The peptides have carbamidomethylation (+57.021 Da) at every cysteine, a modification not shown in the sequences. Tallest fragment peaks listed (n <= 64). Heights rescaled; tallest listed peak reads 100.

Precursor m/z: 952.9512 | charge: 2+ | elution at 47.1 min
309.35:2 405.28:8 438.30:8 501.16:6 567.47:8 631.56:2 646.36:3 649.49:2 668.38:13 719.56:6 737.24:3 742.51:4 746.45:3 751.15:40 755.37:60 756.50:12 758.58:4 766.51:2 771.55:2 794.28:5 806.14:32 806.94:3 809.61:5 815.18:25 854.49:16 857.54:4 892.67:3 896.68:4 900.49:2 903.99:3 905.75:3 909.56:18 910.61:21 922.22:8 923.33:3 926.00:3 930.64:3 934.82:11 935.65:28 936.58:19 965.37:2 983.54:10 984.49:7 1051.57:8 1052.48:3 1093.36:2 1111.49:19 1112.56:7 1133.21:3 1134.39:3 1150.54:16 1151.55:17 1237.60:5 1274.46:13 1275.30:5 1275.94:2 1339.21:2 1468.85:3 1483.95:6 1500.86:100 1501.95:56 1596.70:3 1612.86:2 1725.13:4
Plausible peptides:
1) LYQPEYQEVSTEEQR(+6.02) [99%]
PTMs: a heavy SILAC label on R15
Formula: C76[13C]6H123N21O31
Share of listed intensity explained: 69%
Cleavages seen: 12 of 14
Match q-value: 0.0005
Precursor neutral mass: 1903.888 Da
Peak assignments: y12 1500.86 | y6 755.37 | y12 M+1 1501.95 | y12^2+ 751.15 | y13-18^2+ 806.14 | y13^2+ 815.18 | y9 1111.49 | y7 854.49 | b9 1150.54 | y10 1274.46 | y5 668.38 | y6 M+1 756.50 | y8 983.54 | y3 438.30 | b3 405.28 | b8 1051.57 | y4 567.47 | y8 M+1 984.49 | y9 M+1 1112.56 | y10 M+1 1275.30 | b10 1237.60 | b6 794.28 | y14^2+ 896.68 | b8 M+1 1052.48 | b13 1596.70 | y2 309.35 | a6 766.51

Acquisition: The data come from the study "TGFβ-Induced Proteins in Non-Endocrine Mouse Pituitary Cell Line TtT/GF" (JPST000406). The biological source of the sample is Mus musculus. Sample conditions: strain: TtT/GF; material: cultured cells; silac mix: vehicle (light) and TGFβ (heavy); fraction: fraction 2. Digested with trypsin. Acquisition was done on LTQ Orbitrap. Low-resolution MS/MS; allow 0.5 m/z on fragment masses.